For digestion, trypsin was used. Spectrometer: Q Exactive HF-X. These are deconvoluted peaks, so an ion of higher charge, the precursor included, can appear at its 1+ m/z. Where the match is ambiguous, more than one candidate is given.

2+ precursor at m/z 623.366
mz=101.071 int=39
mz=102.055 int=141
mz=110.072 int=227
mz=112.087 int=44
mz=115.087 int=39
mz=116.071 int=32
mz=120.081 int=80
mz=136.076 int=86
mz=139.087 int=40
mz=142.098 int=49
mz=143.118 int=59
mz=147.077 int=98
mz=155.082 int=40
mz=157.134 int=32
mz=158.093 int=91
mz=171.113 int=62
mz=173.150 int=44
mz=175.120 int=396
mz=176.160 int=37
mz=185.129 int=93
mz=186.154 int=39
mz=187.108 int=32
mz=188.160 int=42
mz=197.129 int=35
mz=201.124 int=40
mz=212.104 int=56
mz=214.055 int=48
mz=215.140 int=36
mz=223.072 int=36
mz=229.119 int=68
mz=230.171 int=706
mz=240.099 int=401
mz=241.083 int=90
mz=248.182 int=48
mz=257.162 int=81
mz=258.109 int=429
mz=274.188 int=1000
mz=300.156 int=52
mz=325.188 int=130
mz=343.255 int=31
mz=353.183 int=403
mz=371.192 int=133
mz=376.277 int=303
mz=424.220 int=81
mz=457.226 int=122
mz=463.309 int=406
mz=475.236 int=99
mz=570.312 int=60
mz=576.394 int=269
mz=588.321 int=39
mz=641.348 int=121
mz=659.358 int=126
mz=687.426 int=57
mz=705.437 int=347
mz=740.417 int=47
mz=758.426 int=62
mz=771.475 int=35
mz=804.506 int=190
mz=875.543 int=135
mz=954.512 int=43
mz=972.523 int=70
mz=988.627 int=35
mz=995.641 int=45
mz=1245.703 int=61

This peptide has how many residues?
The peptide has 9 residues.

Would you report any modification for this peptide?
Modified: yes (a TMT 6/10/11-plex tag on K9).

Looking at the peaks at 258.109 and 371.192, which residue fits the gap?
Observed difference: 113.083. Matching residue: leucine or isoleucine (L/I). Residue mass: 113.084.

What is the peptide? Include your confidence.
{"EQLAVELSK(+229.16)": "very strong"}

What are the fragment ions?
101.07: Q immonium | 102.06: a1 | 143.12: internal AV-28 | 157.13: internal LA-28 | 171.11: internal AV | 185.13: internal LA | 201.12: internal LS | 229.12: internal VE | 230.17: cleaved tag | 240.10: b2-18 | 241.08: b2-17 | 258.11: b2 | 300.16: internal AVE | 353.18: b3-18 | 371.19: b3 | 376.28: y1 | 424.22: b4-18 | 463.31: y2 | 576.39: y3 | 687.43: y4-18 | 705.44: y4 | 804.51: y5 | 875.54: y6 | 988.63: y7

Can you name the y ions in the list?
y1, y2, y3, y4, y5, y6 and y7.